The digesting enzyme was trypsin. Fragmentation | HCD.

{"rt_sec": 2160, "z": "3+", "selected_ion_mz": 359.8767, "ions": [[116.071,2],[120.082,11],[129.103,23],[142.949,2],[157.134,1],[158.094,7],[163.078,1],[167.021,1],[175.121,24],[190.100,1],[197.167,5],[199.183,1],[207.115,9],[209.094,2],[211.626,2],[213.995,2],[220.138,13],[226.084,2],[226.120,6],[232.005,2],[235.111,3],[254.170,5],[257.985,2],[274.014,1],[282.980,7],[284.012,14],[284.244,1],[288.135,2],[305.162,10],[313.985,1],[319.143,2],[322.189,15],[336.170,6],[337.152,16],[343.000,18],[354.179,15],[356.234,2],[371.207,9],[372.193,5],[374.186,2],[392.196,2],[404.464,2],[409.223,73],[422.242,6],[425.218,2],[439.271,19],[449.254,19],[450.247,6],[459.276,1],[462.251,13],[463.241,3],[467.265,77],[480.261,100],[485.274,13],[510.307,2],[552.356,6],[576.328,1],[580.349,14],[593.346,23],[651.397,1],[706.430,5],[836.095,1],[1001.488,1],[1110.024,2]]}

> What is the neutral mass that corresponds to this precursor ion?
The expression (m/z − 1.00728) × 3 evaluates to 1076.608 Da.

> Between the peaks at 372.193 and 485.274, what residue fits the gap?
Measured gap 113.081 versus residue mass 113.084: a match to leucine or isoleucine (L/I).

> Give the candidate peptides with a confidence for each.
ENKILASFR, 0.99

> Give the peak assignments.
imm F	120.082
y1-NH3	158.094
y1	175.121
internal-SF-CO	207.115
b2-H2O	226.084
internal-SF	235.111
y2-NH3	305.162
y2	322.189
b3-H2O	354.179
internal-NKI	356.234
b3	372.193
y3-NH3	392.196
y3	409.223
y4-H2O	462.251
b4-H2O	467.265
y4	480.261
b4	485.274
b5-H2O	580.349
y5	593.346
y6	706.430

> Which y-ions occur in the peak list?
y1, y2, y3, y4, y5 and y6.

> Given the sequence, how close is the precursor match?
+9.7 ppm, based on a calculated m/z of 359.8732.

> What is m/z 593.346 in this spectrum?
What appears at m/z 593.346 is y5, namely the last 5 residues (LASFR), charge 1+.